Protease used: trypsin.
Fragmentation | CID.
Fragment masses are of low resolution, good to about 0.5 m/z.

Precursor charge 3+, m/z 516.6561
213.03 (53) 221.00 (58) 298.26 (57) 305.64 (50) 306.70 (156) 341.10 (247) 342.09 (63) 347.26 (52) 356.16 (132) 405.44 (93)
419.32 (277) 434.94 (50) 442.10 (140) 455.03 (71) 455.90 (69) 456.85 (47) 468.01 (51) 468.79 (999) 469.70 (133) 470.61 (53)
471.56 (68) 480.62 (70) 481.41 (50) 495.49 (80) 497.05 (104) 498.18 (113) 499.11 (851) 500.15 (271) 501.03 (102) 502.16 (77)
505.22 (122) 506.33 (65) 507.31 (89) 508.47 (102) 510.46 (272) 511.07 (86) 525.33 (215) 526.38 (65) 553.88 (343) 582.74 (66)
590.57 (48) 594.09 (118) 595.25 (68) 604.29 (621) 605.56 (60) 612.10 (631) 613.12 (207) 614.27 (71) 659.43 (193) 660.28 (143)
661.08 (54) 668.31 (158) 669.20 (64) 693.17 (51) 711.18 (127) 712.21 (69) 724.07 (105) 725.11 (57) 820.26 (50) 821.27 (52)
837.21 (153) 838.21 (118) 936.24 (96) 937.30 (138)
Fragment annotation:
y8: 937.30
b9++: 468.01
y6-NH3: 693.17
y4 or b5: 498.18
precursor-H2O+++: 510.46
Suggested sequence: SPLSIIVKPDLLPR
Est. probability: 0.85
Lower-ranked matches: another sequence or form (0.15)
PTMs: none
Elemental formula: C72H126N18O19
Monoisotopic mass: 1546.9447 Da
Share of listed intensity explained: 7%
Bonds covered: 2 of 13